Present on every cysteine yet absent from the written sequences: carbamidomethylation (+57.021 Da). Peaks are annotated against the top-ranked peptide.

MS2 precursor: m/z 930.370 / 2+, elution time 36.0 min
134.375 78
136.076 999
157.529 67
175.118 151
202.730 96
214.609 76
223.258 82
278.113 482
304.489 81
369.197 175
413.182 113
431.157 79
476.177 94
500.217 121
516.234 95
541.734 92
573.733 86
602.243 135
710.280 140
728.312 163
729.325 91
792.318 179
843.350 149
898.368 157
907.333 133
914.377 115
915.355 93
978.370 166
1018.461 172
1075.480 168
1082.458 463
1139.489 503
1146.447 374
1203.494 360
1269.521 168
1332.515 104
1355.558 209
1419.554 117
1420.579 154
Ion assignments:
  175.118 y1
  369.197 y3
  516.234 y4
  792.318 y6
  907.333 y7
  978.370 y8
  1146.447 y10
  573.733 y10^2
  1203.494 y11
  602.243 y11^2
  1332.515 y12
  1419.554 y13
  710.280 y13^2
  278.113 b3
  728.312 y6-64
  914.377 y8-64
  1082.458 y10-64
  541.734 y10-64^2
  1139.489 y11-64
  1355.558 y13-64
  898.368 precursor-64^2
  136.076 Y immonium
Best hit: GGYYSEGPAADM(+15.99)EM(+15.99)GHR (confidence 99%)
Modified residues: oxidation on M12 and oxidation on M14
Theoretical neutral mass: 1858.7250 Da
Bond coverage: 11 of 16
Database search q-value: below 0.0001
Protein: FMN dependent NADH:quinone oxidoreductase (azoR, A0ABM5M1B0)
Protein's organism: Bacillus atrophaeus
Residues the ladder does not order: G1-Y3, P8-A9, M12-E13, G15-H16

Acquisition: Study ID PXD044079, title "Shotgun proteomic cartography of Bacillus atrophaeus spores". The material is from Bacillus atrophaeus ATCC 9372. Experimental condition: strain: ATCC 9372; material: spores; extract: SDS-PAGE single band, trypsin digest. Digestion enzyme: trypsin. MS used: Q Exactive HF.